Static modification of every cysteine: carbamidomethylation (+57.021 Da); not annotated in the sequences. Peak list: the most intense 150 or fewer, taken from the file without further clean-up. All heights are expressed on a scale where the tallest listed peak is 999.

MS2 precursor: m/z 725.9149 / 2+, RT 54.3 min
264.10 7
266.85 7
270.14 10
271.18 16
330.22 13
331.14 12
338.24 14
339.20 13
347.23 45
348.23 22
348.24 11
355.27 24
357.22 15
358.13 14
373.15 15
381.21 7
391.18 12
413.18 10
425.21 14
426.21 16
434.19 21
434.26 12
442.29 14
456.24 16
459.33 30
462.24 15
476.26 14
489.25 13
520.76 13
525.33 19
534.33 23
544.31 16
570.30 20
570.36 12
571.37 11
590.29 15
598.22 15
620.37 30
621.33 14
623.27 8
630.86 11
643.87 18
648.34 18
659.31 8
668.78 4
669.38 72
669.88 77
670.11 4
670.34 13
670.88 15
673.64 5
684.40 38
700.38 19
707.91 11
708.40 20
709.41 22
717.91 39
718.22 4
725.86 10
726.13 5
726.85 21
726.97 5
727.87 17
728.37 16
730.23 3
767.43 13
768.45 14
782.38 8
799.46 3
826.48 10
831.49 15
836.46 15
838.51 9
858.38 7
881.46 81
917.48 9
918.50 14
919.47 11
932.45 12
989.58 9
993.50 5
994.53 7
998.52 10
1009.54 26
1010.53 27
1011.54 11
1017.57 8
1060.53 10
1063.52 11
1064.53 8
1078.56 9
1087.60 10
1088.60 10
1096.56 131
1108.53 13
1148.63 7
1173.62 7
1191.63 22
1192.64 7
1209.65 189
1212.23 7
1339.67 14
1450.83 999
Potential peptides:
1. LKLSQNFSVSSIK (prob. 99%)
Monoisotopic mass: 1449.8191 Da
Precursor mass error: -2.7 ppm
Share of listed intensity explained: 65%
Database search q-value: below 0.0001
Source protein: TonB-linked outer membrane protein, SusC/RagA family (SAMN05444388_10450, A0A1M5M556)
Protein's organism: Flavobacterium johnsoniae
Neutral mass: 1449.815 Da
Assigned peaks: y3 +SIK at 347.23 | y4 +S at 434.26 | y6 +SV at 620.37 | y7 +F at 767.43 | y8 +N at 881.46 | y9 +Q at 1009.54 | y10 +S at 1096.56 | y11 +L at 1209.65 | y12^2 +K at 669.38 | b3 +LKL at 355.27 | b5 +SQ at 570.36 | b6 +N at 684.40 | b8 +FS at 918.50 | b9 +V at 1017.57 | b11 +SS at 1191.63 | y10-H2O at 1078.56 | b3-NH3 at 338.24 | b10-NH3 at 1087.60 | b11-H2O at 1173.62 | b12-H2O^2 at 643.87 | a9 at 989.58 | parent at 1450.83 | y12^2 M+1 at 669.88 | b10-NH3 M+1 at 1088.60 | b11 M+1 at 1192.64

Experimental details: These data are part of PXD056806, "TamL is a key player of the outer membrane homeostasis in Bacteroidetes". The analysed material came from Flavobacterium johnsoniae. Sample conditions: medium: CYE medium. Proteins were proteolysed with trypsin. The experiment used timsTOF Pro as its mass spectrometer.